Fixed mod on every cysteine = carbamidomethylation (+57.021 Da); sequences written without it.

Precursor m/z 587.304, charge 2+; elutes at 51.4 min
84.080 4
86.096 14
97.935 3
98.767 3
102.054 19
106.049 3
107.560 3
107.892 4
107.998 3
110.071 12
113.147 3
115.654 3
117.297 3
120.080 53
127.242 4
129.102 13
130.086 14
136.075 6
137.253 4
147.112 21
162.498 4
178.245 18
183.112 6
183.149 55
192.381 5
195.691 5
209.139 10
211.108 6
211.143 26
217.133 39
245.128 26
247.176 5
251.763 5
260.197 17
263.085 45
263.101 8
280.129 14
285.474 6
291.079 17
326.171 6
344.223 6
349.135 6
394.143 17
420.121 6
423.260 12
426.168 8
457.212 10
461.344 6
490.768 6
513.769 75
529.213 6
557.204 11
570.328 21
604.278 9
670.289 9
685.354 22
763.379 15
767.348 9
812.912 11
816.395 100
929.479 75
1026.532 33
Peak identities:
* 147.112 = y(1)+
* 260.197 = y(2)+
* 423.260 = y(3)+
* 570.328 = y(4)+
* 685.354 = y(5)+
* 816.395 = y(6)+
* 929.479 = y(7)+
* 1026.532 = y(8)+
* 513.769 = y(8)++
* 245.128 = b(2)+
* 604.278 = b(5)+
* 129.102 = y(1)-H2O+
* 130.086 = y(1)-NH3+
* 217.133 = a(2)+
* 183.149 = internal-PI-CO
* 211.143 = internal-PI
* 263.101 = internal-DF
* 394.143 = internal-MDF
* 426.168 = internal-DFY
* 457.212 = internal-PIMD
* 557.204 = internal-MDFY
* 767.348 = internal-PIMDFY
* 84.080 = Imm-K-NH3
* 86.096 = Imm-L/I
* 120.080 = Imm-F
* 136.075 = Imm-Y
Proposed sequence: FPIMDFYLK (very high, 99%)
Share of listed intensity explained: 70% | Backbone bonds with an ion: 8 of 8 | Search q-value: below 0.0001

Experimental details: Source organism: Prevotella intermedia ATCC 25611 = DSM 20706. Sample details: strain: ATCC 25611. The digesting enzyme was trypsin. MS used: Orbitrap Fusion Lumos.